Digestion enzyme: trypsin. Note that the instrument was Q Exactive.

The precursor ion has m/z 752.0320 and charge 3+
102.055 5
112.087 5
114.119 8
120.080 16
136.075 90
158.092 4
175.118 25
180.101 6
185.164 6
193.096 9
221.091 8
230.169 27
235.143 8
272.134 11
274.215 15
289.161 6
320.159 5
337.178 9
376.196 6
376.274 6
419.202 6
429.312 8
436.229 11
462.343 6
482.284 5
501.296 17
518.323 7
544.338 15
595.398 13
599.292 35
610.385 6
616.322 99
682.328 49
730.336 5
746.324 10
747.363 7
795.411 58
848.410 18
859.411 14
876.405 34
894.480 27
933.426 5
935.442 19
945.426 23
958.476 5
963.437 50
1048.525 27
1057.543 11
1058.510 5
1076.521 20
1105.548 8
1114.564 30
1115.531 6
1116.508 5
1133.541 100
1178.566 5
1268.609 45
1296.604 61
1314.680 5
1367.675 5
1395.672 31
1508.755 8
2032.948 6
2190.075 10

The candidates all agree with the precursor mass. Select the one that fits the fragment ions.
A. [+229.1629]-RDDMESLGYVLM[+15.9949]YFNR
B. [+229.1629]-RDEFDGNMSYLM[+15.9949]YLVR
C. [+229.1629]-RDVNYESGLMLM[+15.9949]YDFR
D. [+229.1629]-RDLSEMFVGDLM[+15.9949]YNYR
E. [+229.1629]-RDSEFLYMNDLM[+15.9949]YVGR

The answer is A.

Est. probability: 99%
Peak annotations: imm(E) at 102.055, imm(R-NH3) at 112.087, imm(F) at 120.080, imm(Y) at 136.075, y1-NH3 at 158.092, y1 at 175.118, int GY-CO at 193.096, int GY at 221.091, intact tag at 230.169, y2-NH3 at 272.134, y2 at 289.161, int GYV at 320.159, y3-NH3 at 419.202, y3 at 436.229, b2 at 501.296, y4 at 599.292, b3 at 616.322, y5-CH4SO at 682.328, b4-NH3 at 730.336, y5 at 746.324, b4 at 747.363, y6-CH4SO at 795.411, a5 at 848.410, y6 at 859.411, b5 at 876.405, y7-CH4SO at 894.480, a6 at 935.442, b6-H2O at 945.426, y7 at 958.476, b6 at 963.437, a7 at 1048.525, y8-CH4SO at 1057.543, b7-H2O at 1058.510, b7 at 1076.521, a8 at 1105.548, y9-CH4SO at 1114.564, b8-H2O at 1115.531, b8-NH3 at 1116.508, b8 at 1133.541, y9 at 1178.566, a9 at 1268.609, b9 at 1296.604, y11-CH4SO at 1314.680, a10 at 1367.675, b10 at 1395.672, b11 at 1508.755